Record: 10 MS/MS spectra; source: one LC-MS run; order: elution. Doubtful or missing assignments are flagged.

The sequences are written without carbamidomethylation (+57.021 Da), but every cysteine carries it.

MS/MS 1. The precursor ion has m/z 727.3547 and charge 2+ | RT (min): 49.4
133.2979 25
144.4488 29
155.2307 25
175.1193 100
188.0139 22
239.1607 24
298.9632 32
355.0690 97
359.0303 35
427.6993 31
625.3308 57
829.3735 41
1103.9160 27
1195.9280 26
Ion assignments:
- y1, 175.1193
- y5, 625.3308
- b7, 829.3735
Leading candidate: VSRNEQDSYSIR
How sure: possible
Observed mass: 1452.695 Da

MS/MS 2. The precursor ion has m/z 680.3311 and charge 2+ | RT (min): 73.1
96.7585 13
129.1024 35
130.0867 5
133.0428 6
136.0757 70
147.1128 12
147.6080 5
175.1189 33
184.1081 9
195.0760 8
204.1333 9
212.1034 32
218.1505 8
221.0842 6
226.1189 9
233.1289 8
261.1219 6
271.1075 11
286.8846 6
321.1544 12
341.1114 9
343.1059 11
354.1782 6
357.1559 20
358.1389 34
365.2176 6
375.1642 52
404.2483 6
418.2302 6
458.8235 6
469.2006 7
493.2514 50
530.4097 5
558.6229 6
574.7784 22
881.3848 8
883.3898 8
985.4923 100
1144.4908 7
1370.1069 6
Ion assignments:
- y9, 985.4923
- Y immonium, 136.0757
- b3, 375.1642
- y9++, 493.2514
- y1-H2O, 129.1024
- b3-NH3, 358.1389
- b2, 212.1034
- y10++, 574.7784
- b3-H2O, 357.1559
- y1, 147.1128
- PQ internal, 226.1189
- a2, 184.1081
- PY-CO internal, 233.1289
- y2, 218.1505
- b2-NH3, 195.0760
- PQQD internal, 469.2006
- PY internal, 261.1219
- y4, 418.2302
- PQQ internal, 354.1782
- y1-NH3, 130.0867
Leading candidate: NPYPQQDVEAAK
How sure: probable
Protein match: Uncharacterized protein (TRIADDRAFT_56411, B3RY22); Observed mass: 1358.648 Da

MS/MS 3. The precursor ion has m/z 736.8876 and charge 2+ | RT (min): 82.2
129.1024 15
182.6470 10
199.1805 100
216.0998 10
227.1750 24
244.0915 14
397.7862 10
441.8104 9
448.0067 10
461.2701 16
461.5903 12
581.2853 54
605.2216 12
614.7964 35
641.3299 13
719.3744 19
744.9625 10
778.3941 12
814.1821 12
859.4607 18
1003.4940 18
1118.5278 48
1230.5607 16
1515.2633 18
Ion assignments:
- a2, 199.1805
- y11, 1118.5278
- y12-H2O++, 614.7964
- b2, 227.1750
- y8, 859.4607
- y4, 461.2701
- y1-H2O, 129.1024
- QD internal, 244.0915
- QS internal, 216.0998
Leading candidate: LIQDGSAQAQSNLK
How sure: probable
Protein match: Dynein axonemal heavy chain 2 (TRIADDRAFT_23475, B3RUD9); Observed mass: 1471.761 Da

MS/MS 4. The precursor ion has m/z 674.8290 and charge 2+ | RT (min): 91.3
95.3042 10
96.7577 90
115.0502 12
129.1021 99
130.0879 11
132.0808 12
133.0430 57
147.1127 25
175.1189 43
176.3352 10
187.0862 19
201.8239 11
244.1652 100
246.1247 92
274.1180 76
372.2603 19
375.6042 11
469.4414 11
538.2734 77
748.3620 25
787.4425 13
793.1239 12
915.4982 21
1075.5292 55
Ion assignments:
- y2, 244.1652
- y1-H2O, 129.1021
- a2, 246.1247
- y10++, 538.2734
- b2, 274.1180
- C(cam) immonium, 133.0430
- y10, 1075.5292
- y1, 147.1127
- y9, 915.4982
- y3, 372.2603
- y7, 787.4425
- y1-NH3, 130.0879
Leading candidate: SWCGACAALKPK
How sure: confident
Protein match: Thioredoxin domain-containing protein 12 (TRIADDRAFT_59397, B3S4Y8); Observed mass: 1347.643 Da

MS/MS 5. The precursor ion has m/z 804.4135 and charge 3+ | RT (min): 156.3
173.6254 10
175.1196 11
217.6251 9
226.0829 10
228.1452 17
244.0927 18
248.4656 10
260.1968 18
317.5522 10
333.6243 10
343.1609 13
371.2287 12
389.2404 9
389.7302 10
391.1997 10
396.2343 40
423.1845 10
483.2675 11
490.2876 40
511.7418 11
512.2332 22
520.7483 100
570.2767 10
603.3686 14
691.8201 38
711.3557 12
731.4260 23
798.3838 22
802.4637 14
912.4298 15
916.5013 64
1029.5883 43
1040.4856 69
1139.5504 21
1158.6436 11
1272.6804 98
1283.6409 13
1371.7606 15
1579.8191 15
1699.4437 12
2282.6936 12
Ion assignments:
- b10++, 520.7483
- y11, 1272.6804
- b10, 1040.4856
- y8, 916.5013
- y9, 1029.5883
- y4, 490.2876
- b4, 396.2343
- b13++, 691.8201
- y6, 731.4260
- b10-NH3++, 512.2332
- b8, 798.3838
- b11, 1139.5504
- NE internal, 244.0927
- y2, 260.1968
- b2, 228.1452
- b9, 912.4298
- y12, 1371.7606
- y7, 802.4637
- y5, 603.3686
- VNE internal, 343.1609
- b7, 711.3557
- y3-H2O, 371.2287
- y10, 1158.6436
- b5, 483.2675
- b10-H2O++, 511.7418
- NE-H2O internal, 226.0829
- b11++, 570.2767
- y3, 389.2404
Leading candidate: RAPASNNSNQVNELNAQITELK
How sure: confident
Protein match: EB1 C-terminal domain-containing protein (TRIADDRAFT_57922, B3S246); Observed mass: 2410.219 Da

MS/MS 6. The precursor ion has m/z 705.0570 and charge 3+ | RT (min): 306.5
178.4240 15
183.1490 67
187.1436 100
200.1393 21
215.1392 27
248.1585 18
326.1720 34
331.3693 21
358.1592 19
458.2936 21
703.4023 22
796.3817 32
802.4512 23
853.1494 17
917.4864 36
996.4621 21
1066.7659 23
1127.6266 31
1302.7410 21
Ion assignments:
- y9, 917.4864
- y11, 1127.6266
- y8, 802.4512
- y7, 703.4023
- y4, 458.2936
- y2, 248.1585
Leading candidate: AVAGVNTPYIPIDVSASPLTK
How sure: probable
Protein match: AB hydrolase-1 domain-containing protein (TRIADDRAFT_64238, B3S705); Observed mass: 2112.149 Da

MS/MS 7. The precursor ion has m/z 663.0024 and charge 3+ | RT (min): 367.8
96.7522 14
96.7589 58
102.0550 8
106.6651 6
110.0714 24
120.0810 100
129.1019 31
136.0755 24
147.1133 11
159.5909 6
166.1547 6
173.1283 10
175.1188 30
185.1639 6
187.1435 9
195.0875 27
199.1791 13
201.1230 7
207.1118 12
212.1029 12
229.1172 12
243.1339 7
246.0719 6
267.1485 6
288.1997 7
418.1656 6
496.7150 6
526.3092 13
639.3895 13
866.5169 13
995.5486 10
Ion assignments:
- y1, 175.1188
- b2, 195.0875
- H immonium, 110.0714
- y4, 526.3092
- y5, 639.3895
- y7, 866.5169
- y8, 995.5486
- E immonium, 102.0550
- y2, 288.1997
- b9++, 496.7150
Leading candidate: GHMNNNPNLENLLTHIR
How sure: probable
Protein match: 60S acidic ribosomal protein P0 (TRIADDRAFT_63360, B3S429); Observed mass: 1985.985 Da

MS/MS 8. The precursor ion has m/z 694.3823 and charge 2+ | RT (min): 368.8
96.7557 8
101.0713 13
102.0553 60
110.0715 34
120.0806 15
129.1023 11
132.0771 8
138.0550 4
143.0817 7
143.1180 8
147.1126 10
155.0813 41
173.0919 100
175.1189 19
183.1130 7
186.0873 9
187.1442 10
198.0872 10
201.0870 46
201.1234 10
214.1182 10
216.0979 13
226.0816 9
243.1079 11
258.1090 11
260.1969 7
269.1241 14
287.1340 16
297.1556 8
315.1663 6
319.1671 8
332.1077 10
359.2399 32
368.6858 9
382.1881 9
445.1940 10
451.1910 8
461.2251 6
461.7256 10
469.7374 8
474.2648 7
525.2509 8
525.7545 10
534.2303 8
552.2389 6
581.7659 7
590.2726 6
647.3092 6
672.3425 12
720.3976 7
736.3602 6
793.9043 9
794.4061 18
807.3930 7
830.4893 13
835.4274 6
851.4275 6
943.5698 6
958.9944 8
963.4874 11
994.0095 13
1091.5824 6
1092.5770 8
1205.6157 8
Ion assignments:
- a1, 102.0553
- y6, 830.4893
- y1-H2O, 129.1023
- y1, 147.1126
- b3, 332.1077
- b4, 445.1940
- y7, 943.5698
Leading candidate: [+42.0106]-SSDLLWEVLRK
How sure: likely
Observed mass: 1386.750 Da
Apparently also in the isolation window: AEPSEHTIAANQEVANTLPFHNKQDFVDALR, charge 5, m/z 693.35; its peaks: y1 175.1189, b2 201.0870, y3 359.2399, y4 474.2648, y6 720.3976, y7 835.4274, y8 963.4874, y9 1091.5824

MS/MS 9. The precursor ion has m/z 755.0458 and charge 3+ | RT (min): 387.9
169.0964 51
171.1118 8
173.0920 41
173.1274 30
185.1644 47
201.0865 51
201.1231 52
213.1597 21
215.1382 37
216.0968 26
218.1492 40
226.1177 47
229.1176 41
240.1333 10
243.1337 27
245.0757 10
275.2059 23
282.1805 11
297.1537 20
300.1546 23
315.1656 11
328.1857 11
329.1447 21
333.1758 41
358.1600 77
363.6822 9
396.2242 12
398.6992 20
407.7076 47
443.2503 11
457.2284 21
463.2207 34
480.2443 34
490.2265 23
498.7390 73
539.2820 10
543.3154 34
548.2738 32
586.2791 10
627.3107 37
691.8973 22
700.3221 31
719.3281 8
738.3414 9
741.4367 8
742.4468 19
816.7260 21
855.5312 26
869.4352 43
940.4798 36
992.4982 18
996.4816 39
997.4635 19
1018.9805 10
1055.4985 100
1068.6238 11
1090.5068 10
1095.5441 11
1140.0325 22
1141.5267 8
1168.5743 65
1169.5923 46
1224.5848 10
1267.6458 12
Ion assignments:
- y9, 1055.4985
- b9++, 498.7390
- y10, 1168.5743
- y2-NH3, 201.1231
- b2, 201.0865
- VI-CO internal, 185.1644
- PQ internal, 226.1177
- y7, 869.4352
- a2, 173.0920
- ID internal, 229.1176
- y3, 333.1758
- y2, 218.1492
- b9, 996.4816
- y5, 627.3107
- LE-CO internal, 215.1382
- y8, 940.4798
- y4, 480.2443
- b8++, 463.2207
- b10++, 548.2738
- b6, 700.3221
- LE internal, 243.1337
- b9-NH3++, 490.2265
- IDA internal, 300.1546
- b3, 329.1447
- VI internal, 213.1597
- PQA internal, 297.1537
- PQAV internal, 396.2242
- y11, 1267.6458
- y3-H2O, 315.1656
- VID internal, 328.1857
- b10, 1095.5441
- b5, 586.2791
- y6-H2O, 738.3414
- AV internal, 171.1118
Leading candidate: AEQEKNPQAVIDALEFFDAK
How sure: confident
Protein match: non-specific serine/threonine protein kinase (TRIADDRAFT_52215, B3RM32); Observed mass: 2262.116 Da

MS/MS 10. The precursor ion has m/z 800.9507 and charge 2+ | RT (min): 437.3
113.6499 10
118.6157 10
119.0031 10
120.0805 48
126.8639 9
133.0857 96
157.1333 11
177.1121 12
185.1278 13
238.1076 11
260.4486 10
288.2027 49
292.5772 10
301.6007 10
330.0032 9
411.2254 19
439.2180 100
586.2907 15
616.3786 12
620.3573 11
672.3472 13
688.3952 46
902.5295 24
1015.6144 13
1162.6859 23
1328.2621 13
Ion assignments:
- b4, 439.2180
- y2, 288.2027
- F immonium, 120.0805
- y6, 688.3952
- y8, 902.5295
- y10, 1162.6859
- a4, 411.2254
- b5, 586.2907
- y9, 1015.6144
- IA internal, 185.1278
- IA-CO internal, 157.1333
Leading candidate: [-17.0265]-QDVLFLTIALTDIR
How sure: probable
Protein match: CS domain-containing protein (TRIADDRAFT_63793, B3RT98); Observed mass: 1599.887 Da

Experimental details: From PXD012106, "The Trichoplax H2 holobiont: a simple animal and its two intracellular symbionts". Sample: Trichoplax sp. H2. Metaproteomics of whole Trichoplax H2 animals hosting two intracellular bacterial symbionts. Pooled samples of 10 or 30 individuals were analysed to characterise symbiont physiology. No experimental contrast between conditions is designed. Sample conditions: material: whole animals. Proteins were subjected to digestion with trypsin. The instrument in this experiment was Q Exactive; ions were fragmented by HCD.